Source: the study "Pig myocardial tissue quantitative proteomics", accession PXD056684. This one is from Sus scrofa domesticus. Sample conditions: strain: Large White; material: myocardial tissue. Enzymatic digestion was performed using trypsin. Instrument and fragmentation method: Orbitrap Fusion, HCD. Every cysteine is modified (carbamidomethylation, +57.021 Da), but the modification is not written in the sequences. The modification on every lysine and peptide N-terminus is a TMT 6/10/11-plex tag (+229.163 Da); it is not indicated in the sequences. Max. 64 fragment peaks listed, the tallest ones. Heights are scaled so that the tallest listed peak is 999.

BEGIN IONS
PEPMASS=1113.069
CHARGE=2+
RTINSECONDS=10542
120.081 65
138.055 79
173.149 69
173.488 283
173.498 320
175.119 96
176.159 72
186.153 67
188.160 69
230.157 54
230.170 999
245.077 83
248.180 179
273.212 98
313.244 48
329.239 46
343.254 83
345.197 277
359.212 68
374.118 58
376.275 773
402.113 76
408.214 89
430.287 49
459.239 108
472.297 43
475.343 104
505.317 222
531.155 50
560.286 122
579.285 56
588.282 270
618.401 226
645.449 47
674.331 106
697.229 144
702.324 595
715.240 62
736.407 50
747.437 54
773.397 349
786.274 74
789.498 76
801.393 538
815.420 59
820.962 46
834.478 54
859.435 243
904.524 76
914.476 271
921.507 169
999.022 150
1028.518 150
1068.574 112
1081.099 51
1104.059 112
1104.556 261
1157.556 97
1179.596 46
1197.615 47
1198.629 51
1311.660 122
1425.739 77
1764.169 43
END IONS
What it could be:
1. DNENVINEFSSELEK 0.99
Modified residues: only the fixed ones
Molecular formula: C90[13C]8H155N21[15N]2O35
Calculated monoisotopic mass: 2224.1265 Da
Share of listed intensity explained: 64%
Order taken from the database: none
Matched peaks: 230.170 = tag ion; 376.275 = y1; 702.324 = b4; 801.393 = b5; 773.397 = a5; 345.197 = b1; 914.476 = b6; 588.282 = b3; 1104.556 = prec-NH3^2; 618.401 = y3; 505.317 = y2; 921.507 = y6; 1028.518 = b7; 560.286 = a3; 1311.660 = y9; 1104.059 = prec-H2O^2; 1068.574 = y7; 459.239 = b2; 674.331 = a4; 1157.556 = b8; 120.081 = Imm-F; 747.437 = y4; 834.478 = y5; 1197.615 = y8; 1179.596 = y8-H2O